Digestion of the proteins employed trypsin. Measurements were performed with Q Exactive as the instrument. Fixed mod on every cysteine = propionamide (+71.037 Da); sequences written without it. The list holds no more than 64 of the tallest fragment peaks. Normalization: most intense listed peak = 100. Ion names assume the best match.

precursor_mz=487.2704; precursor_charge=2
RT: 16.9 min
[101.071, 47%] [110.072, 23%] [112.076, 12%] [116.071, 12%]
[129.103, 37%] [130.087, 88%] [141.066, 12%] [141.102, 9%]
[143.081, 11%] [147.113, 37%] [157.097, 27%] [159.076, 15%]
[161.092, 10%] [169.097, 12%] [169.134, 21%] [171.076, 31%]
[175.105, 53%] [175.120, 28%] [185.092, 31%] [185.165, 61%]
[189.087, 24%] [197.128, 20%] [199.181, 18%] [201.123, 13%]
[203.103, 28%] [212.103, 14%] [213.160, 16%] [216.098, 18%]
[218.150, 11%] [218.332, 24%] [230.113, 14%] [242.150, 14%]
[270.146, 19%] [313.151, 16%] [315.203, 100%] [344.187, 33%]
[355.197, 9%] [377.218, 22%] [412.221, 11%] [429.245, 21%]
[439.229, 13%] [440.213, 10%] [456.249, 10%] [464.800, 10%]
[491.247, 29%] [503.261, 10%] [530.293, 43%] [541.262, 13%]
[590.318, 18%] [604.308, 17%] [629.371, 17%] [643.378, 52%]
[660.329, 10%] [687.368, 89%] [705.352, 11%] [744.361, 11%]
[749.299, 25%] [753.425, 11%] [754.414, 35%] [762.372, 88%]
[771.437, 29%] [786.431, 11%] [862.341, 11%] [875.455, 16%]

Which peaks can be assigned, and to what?
147.11 = y1 +K, 218.15 = y2 +A, 315.20 = y3 +P, 429.25 = y4 +N, 530.29 = y5 +T, 643.38 = y6 +L, 771.44 = y7 +Q, 203.10 = b2 +TT, 129.10 = y1-H2O, 130.09 = y1-NH3, 201.12 = y2-NH3, 412.22 = y4-NH3, 753.43 = y7-H2O, 754.41 = y7-NH3, 377.22 = y7-H2O^2, 185.09 = b2-H2O, 313.15 = b3-H2O, 175.11 = a2, 101.07 = imm. Q

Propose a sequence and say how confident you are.
TTQLTNPAK
Match confidence: very high
Apparently also in the isolation window: STVPVGTADK (2+, m/z 487.76): 189.09 = b2, 491.25 = y5, 590.32 = y6, 687.37 = y7, 786.43 = y8